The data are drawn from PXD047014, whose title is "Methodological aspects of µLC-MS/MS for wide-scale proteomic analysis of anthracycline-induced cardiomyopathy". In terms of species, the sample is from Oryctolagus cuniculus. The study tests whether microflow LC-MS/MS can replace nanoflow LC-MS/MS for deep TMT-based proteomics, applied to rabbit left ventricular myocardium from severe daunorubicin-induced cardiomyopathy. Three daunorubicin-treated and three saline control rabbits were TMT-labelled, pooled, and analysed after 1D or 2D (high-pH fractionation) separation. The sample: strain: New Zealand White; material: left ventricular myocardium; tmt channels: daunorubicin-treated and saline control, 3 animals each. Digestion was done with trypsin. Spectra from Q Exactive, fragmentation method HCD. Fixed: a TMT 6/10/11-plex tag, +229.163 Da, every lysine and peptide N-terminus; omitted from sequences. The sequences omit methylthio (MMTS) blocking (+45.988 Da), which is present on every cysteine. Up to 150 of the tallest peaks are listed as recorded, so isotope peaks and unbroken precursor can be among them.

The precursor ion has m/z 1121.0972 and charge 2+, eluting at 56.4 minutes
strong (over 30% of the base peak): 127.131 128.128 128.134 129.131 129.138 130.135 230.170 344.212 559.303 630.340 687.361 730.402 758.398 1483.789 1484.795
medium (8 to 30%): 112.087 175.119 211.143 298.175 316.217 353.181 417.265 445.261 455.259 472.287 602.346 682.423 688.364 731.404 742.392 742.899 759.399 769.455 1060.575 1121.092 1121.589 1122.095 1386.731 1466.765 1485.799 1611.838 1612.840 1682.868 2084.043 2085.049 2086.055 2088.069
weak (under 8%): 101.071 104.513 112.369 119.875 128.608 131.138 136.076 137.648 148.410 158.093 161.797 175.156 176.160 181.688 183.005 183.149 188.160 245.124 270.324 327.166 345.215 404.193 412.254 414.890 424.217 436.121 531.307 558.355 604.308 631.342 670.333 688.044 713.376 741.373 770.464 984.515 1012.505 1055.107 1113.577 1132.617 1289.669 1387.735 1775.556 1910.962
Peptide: NTNAGAPPGTAYQSPLPLSR
How sure: confident
Modifications: only the fixed ones
Calculated mass: 2240.1752 Da
Precursor mass error: +2.1 ppm
Matched intensity: 88%
Bond coverage: 12 of 19
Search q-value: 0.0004
Organism: Oryctolagus cuniculus
Observed mass: 2240.180 Da
What each peak is: 101.071 (Imm-Q); 112.087 (Imm-R-NH3); 127.131 (reporter); 128.128 (reporter); 128.134 (reporter); 129.131 (reporter); 129.138 (reporter); 130.135 (reporter); 131.138 (reporter); 136.076 (Imm-Y); 158.093 (y1-NH3); 175.119 (y1); 183.149 (internal PL-CO); 211.143 (internal PL); 230.170 (tag ion); 245.124 (y2-NH3); 298.175 (internal SPL); 316.217 (a1); 327.166 (internal PGTA); 344.212 (b1); 345.215 (b1 iso1); 353.181 (internal PPGT); 417.265 (a2); 424.217 (internal PPGTA); 445.261 (b2); 455.259 (y4-NH3); 472.287 (y4); 531.307 (a3); 559.303 (b3); 602.346 (a4); 630.340 (b4); 631.342 (b4 iso1); 670.333 (b5-NH3); 682.423 (y6); 687.361 (b5); 688.364 (b5 iso1); 730.402 (a6); 731.404 (a6 iso1); 741.373 (b6-NH3); 742.392 (y14(2+)); 742.899 (y14(2+) iso1); 758.398 (b6); 759.399 (b6 iso1); 769.455 (y7); 770.464 (y7 iso1); 1060.575 (y9); 1121.092 (prec(2+)); 1121.589 (prec(2+) iso1); 1122.095 (prec(2+) iso2); 1386.731 (y13); 1387.735 (y13 iso1); 1466.765 (y14-NH3); 1483.789 (y14); 1484.795 (y14 iso1); 1485.799 (y14 iso2); 1611.838 (y16); 1612.840 (y16 iso1); 1682.868 (y17)